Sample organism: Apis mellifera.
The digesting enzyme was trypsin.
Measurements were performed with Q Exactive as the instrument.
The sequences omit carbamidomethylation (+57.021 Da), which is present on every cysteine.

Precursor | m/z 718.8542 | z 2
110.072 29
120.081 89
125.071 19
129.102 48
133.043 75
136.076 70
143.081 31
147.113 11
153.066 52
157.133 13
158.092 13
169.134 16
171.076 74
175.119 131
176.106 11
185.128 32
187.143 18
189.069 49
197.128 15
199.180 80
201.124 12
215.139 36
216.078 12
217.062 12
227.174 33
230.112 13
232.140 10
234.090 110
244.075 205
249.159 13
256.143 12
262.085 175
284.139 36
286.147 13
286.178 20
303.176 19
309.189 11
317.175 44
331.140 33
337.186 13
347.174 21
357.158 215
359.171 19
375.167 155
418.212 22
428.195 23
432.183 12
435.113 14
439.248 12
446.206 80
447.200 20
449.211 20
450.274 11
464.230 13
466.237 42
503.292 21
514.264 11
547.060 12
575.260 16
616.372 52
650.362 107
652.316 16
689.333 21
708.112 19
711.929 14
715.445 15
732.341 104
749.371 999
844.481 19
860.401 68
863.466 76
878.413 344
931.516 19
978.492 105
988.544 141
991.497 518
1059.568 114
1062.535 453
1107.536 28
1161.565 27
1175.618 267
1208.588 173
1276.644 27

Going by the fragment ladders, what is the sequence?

The precursor's neutral mass is 1435.694 Da, given m/z 718.8542 and charge 2+.

With water plus a proton (19.018) as the starting point, the y ladder from the C-terminus reads:
y1 175.119: +156.101 = R
y2 303.176: +128.057 = Q
y3 466.237: +163.061 = Y
y4 652.316: +186.079 = W
y5 749.371: +97.055 = P
y6 878.413: +129.042 = E
y7 991.497: +113.084 = L/I
y8 1062.535: +71.038 = A
y9 1175.618: +113.083 = L/I
What is left from the last y ion to MH+: 261.08 = tentatively C(+57.02) + T, or M(+15.99) + N, order unknown

Here is the b series, read from the N-terminus and starting from a proton (1.007):
b2 262.085: +261.078 = tentatively C(+57.02) + T, or M(+15.99) + N, order unknown
b3 375.167: +113.082 = L/I
b4 446.206: +71.039 = A

Result: <261.078>LALEPWYQR, incomplete where a mass is shown. Each L may be isoleucine.

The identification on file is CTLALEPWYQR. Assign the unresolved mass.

Gap 261.078 -> C(cam)T (261.078)
Whole peptide: calculated 1435.692 Da, measured 1435.694.

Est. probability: 99%
Explained peaks: 133.043 [a1]; 136.076 [imm. Y]; 157.133 [int. LA-CO]; 158.092 [y1-NH3]; 175.119 [y1]; 185.128 [int. LA]; 187.143 [int. TL-CO]; 197.128 [int. TL-H2O]; 215.139 [int. TL]; 234.090 [a2]; 244.075 [b2-H2O]; 256.143 [int. PW-CO]; 262.085 [b2]; 284.139 [int. PW]; 286.147 [y2-NH3]; 286.178 [int. TLA]; 303.176 [y2]; 347.174 [a3]; 357.158 [b3-H2O]; 375.167 [b3]; 418.212 [a4]; 428.195 [b4-H2O]; 446.206 [b4]; 447.200 [int. PWY]; 449.211 [y3-NH3]; 466.237 [y3]; 575.260 [int. PWYQ]; 652.316 [y4]; 732.341 [y5-NH3]; 749.371 [y5]; 860.401 [y6-H2O]; 878.413 [y6]; 991.497 [y7]; 1062.535 [y8]; 1175.618 [y9]
Further peaks fit a co-eluting peptide: ILTEDNVFTNLR, charge 2, m/z 717.88; its peaks: 227.174 [b2]; 503.292 [y4]; 650.362 [y5]; 863.466 [y7]; 978.492 [y8]; 1107.536 [y9]; 1208.588 [y10]